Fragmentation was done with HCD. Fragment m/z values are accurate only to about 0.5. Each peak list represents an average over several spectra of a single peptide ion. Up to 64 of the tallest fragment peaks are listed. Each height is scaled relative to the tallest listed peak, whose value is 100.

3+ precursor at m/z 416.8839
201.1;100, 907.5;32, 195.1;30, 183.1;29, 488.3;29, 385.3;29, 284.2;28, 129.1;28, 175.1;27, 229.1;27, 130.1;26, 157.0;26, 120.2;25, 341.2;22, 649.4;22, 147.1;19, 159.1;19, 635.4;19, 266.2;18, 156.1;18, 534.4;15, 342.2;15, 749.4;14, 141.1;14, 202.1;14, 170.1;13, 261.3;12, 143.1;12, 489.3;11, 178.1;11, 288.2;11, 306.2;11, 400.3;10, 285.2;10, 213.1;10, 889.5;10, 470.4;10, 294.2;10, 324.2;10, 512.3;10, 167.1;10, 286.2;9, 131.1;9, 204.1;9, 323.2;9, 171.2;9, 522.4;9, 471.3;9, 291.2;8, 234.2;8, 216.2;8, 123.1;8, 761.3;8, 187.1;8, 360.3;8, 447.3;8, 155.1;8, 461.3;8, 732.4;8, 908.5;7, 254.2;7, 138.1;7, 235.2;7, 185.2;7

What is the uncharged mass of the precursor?
The m/z less the proton mass (1.00728), all multiplied by 3, is 1247.630 Da.

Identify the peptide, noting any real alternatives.
IDLGTNFFGHK (confidence 99%)

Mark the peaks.
m/z 201.1: a2
m/z 907.5: y8
m/z 488.3: y4
m/z 284.2: y2
m/z 129.1: y1-H2O
m/z 229.1: b2
m/z 120.2: F immonium
m/z 341.2: y3
m/z 147.1: y1
m/z 635.4: y5
m/z 266.2: y2-H2O
m/z 749.4: y6
m/z 489.3: y4 isotope
m/z 324.2: b3-H2O or y3-NH3
m/z 323.2: y3-H2O
m/z 761.3: b7
m/z 732.4: y6-NH3

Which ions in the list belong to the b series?
b2 and b7.

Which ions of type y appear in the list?
y1, y2, y3, y4, y5, y6 and y8.

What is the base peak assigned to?
m/z: 201.1 | Ion: a2 | Description: the first 2 residues (ID), charge 1+, minus CO